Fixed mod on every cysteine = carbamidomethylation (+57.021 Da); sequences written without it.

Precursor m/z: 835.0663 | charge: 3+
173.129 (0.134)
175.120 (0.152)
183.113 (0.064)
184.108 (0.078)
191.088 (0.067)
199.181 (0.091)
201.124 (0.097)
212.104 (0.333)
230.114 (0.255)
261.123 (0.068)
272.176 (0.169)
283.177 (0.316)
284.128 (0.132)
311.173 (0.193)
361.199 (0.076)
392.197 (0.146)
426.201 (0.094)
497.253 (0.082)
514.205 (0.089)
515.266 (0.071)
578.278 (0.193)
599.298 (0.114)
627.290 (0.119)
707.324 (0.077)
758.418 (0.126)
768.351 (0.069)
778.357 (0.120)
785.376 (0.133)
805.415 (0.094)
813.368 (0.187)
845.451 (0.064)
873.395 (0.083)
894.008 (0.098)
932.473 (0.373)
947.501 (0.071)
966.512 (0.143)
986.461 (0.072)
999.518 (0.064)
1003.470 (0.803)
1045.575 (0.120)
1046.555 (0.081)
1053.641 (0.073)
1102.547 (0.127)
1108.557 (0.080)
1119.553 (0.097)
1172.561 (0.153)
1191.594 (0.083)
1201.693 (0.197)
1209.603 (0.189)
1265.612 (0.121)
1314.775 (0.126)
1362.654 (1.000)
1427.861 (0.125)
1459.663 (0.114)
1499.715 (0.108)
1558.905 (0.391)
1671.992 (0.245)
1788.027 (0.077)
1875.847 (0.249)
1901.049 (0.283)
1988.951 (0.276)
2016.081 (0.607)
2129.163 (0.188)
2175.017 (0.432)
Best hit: AGTVWINDFHPYVPQAEWGGMK
Match confidence: very strong
Mods: none
Molecular formula: C117H163N29O31S
Calculated mass: 2502.1791 Da
Precursor mass error: -0.8 ppm
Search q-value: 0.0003
From protein: Betaine aldehyde dehydrogenase (gbsA1, A0ABY3YVS5)
Location: 467-488
Protein's organism: Streptomyces rimosus
Measured neutral mass: 2502.177 Da
Peak annotations:
| m/z | ion |
|---|---|
| 1362.65 | y12 |
| 1003.47 | y9 |
| 2175.02 | y18 |
| 212.10 | b3-H2O |
| 1988.95 | y17 |
| 230.11 | b3 |
| 1875.85 | y16 |
| 578.28 | y5 |
| 311.17 | b4-H2O |
| 392.20 | y4 |
| 173.13 | internal-TV-CO |
| 1102.55 | y10 |
| 1265.61 | y11 |
| 778.36 | y7 |
| 1499.72 | y13 |
| 201.12 | internal-TV |
| 426.20 | internal-PQAE |
| 514.21 | internal-NDFH |
| 497.25 | b5-H2O |
| 707.32 | y6 |
| 515.27 | b5 |
| 261.12 | internal-PY |
| 183.11 | internal-TV-H2O |

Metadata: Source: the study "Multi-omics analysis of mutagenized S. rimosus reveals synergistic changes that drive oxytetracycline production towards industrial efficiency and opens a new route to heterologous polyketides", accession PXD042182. Species sampled: Streptomyces rimosus subsp. rimosus. Glass-bead lysis in ammonium bicarbonate, trifluoroethanol, DTT/iodoacetamide, trypsin digestion, SepPak cleanup; nanoLC C18 67 min gradient on Q Exactive Plus, data-dependent top 10 HCD; MaxQuant label-free quantification. Recorded for this sample: material: cells. Protease: trypsin. Fragment peaks have been charge-reduced to 1+ wherever their charge could be determined.